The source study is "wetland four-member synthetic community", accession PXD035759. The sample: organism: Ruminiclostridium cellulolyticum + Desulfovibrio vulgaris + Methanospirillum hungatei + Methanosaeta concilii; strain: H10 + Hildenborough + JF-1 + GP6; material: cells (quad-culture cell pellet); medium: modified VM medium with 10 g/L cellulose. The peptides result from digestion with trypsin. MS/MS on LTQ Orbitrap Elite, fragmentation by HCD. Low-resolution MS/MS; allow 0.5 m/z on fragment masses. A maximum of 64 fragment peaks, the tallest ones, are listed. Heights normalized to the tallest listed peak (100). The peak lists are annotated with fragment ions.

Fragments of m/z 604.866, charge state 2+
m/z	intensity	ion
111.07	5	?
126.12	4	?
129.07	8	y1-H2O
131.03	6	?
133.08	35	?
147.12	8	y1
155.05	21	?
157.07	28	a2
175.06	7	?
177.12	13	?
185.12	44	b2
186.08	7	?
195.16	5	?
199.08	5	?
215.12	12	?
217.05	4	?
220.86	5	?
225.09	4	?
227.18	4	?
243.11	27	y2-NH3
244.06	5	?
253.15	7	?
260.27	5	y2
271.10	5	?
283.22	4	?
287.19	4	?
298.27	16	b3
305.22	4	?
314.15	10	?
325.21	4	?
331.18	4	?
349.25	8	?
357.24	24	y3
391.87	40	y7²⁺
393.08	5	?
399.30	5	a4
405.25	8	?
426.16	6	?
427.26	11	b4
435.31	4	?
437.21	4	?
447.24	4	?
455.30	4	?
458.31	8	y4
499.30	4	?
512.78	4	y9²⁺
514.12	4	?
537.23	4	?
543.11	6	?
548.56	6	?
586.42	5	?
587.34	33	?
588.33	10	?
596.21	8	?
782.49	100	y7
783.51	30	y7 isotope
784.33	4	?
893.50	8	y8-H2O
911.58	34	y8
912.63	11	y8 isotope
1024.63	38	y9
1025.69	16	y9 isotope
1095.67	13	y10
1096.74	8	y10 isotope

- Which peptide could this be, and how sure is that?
  IAIEPNLTPIK
Assignment confidence: almost certain
Could also be: nothing close

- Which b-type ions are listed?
  b2, b3 and b4.

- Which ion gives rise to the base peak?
  The ion y7 gives the peak at m/z 782.49; it corresponds to the last 7 residues (PNLTPIK), charge 1+.